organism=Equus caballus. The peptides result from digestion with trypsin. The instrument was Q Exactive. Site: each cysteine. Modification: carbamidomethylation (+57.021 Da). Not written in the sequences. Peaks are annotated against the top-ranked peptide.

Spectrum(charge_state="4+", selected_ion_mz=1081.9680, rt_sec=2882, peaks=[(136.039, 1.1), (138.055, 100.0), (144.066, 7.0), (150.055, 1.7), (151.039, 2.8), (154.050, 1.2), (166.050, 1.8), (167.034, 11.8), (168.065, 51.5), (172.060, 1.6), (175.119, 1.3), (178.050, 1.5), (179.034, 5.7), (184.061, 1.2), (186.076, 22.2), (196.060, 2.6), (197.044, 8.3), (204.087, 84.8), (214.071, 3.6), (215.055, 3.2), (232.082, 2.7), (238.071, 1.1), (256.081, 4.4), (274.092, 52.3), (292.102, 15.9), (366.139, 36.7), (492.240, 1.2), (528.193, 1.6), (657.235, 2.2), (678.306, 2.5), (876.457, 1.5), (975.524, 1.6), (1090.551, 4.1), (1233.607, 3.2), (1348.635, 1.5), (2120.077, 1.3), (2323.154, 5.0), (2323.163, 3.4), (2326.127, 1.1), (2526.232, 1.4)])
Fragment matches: y1 +R = 175.119, b9 = 876.457, b10 +V = 975.524, b11 +D = 1090.551, HexNAc fragment = 138.055, HexNAc fragment = 144.066, HexNAc-2H2O = 168.065, HexNAc-H2O = 186.076, HexNAc = 204.087, NeuAc-H2O = 274.092, NeuAc = 292.102, HexHexNAc = 366.139, Hex2HexNAc = 528.193, HexHexNAcNeuAc = 657.235, Y0 = 2120.077, Y1 = 2323.154, Y2 = 2526.232
Leading candidate: YKGTAGNALVDGASQLVGEN[Glycan:HexNAc4Hex5NeuAc2]R (0.90)
Modified residues: an N-glycan of composition HexNAc4Hex5NeuAc2 on N20 | Chemical formula: C173H282N34O93 | Error: +1.1 ppm | Matched intensity: 85% | Cleavages seen: 4 of 20 | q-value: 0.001 | From protein: Fibrinogen beta chain (FGB, F6PH38) | Position in protein: 379-399